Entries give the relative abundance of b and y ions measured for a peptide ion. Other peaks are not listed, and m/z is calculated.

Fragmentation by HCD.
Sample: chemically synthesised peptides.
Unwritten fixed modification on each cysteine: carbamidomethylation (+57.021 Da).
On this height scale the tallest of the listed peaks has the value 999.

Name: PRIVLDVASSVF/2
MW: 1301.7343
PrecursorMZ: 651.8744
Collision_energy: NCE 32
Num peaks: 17
166.086 340 y1
254.161 34 b2
265.155 227 y2
347.716 261 b6 2+
397.250 443 b7 2+
432.769 318 b8 2+
439.219 11 y4
466.314 68 b4
476.285 79 b9 2+
519.801 11 b10 2+
579.398 102 b5
694.425 999 b6
793.493 829 b7
864.530 454 b8
951.562 170 b9
1038.594 500 b10
1137.663 102 b11

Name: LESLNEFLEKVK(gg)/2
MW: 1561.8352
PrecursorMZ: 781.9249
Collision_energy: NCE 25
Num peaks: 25
243.134 320 b2
261.156 999 y1
330.166 300 b3
360.224 400 y2
443.250 80 b4
488.319 450 y3
557.293 120 b5
560.803 70 y8 2+
617.362 629 y4
651.851 70 b11 2+
660.862 519 y10 2+
686.336 230 b6
725.383 230 y11 2+
730.446 609 y5
833.404 160 b7
877.514 869 y6
946.488 100 b8
1006.557 440 y7
1075.531 140 b9
1120.600 659 y8
1203.626 120 b10
1233.684 140 y9
1302.694 659 b11
1320.716 380 y10
1449.758 30 y11

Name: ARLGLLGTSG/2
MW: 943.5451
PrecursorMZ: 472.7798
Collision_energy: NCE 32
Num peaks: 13
163.071 999 y2
228.146 70 b2
264.119 80 y3
312.713 40 b6 2+
321.140 20 y4
341.230 40 b3
391.748 40 b8 2+
398.251 70 b4
434.225 20 y5
511.335 749 b5
624.419 859 b6
681.441 929 b7
782.488 480 b8

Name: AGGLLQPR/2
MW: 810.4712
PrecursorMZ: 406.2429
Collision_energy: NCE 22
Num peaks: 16
129.066 110 b2
175.119 20 y1
186.087 120 b3
257.161 60 y4 2+
272.172 370 y2
299.171 200 b4
313.703 50 y5 2+
342.214 60 y6 2+
370.724 50 y7 2+
400.230 440 y3
412.255 100 b5
513.314 999 y4
540.314 50 b6
626.398 90 y5
683.420 280 y6
740.441 210 y7